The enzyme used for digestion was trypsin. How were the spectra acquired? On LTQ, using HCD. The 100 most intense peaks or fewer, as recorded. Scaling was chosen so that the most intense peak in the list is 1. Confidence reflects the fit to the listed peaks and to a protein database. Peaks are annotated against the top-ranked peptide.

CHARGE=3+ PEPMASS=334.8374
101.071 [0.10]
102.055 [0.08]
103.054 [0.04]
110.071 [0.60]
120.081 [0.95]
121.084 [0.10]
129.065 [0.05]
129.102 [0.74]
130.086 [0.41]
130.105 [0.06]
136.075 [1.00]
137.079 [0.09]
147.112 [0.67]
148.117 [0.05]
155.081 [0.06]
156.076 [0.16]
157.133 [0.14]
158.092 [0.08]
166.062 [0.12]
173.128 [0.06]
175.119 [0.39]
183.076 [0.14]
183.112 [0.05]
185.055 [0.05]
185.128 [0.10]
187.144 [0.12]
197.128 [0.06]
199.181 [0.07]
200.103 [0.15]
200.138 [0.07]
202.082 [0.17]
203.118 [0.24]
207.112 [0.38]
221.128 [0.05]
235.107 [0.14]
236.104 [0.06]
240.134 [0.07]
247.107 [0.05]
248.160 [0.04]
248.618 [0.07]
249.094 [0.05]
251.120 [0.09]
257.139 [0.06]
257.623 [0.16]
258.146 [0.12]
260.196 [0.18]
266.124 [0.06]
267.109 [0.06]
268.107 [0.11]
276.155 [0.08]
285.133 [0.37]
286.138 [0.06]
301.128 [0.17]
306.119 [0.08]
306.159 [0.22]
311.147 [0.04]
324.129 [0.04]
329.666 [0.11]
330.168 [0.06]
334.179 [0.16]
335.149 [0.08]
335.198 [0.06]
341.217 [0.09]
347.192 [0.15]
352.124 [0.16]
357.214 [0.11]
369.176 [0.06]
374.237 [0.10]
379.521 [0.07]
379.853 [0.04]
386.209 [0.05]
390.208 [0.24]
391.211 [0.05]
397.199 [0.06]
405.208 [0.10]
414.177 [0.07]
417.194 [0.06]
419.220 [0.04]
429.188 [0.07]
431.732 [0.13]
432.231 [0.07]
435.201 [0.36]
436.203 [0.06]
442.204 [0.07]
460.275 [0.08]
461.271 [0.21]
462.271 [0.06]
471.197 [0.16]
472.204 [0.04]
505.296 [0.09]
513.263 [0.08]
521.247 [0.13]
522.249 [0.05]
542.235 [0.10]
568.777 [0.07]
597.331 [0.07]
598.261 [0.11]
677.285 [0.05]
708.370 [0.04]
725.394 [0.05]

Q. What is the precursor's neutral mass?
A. The m/z less the proton mass (1.00728), all multiplied by 3, is 1001.490 Da.

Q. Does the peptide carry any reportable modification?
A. Modifications to report: none.

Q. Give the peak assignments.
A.
mz,ion
120.081,F immonium
129.102,y1-H2O
147.112,y1
110.071,H immonium
130.086,y1-NH3
285.133,b2
461.271,y4
260.196,y2
471.197,b4
258.146,y5-NH3 2+
357.214,y3-NH3
542.235,b5
374.237,y3
121.084,F immonium iso1
102.055,E immonium
306.119,internal HEG-H2O
414.177,b3
286.138,b2 iso1
236.104,b4 2+
462.271,y4 iso1
257.139,a2
130.105,y1-H2O iso1
148.117,y1 iso1
472.204,b4 iso1
324.129,internal HEG

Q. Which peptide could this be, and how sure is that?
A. FHEGASNLK - 99%

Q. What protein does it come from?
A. Tripeptidyl-peptidase 2 (TPP2, F4JVN6), residues 672 to 680 (shared; other genes: 3).

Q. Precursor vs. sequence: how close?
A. With a calculated m/z of 334.8383, the error comes to -2.7 ppm.

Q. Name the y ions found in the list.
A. y1, y2, y3 and y4.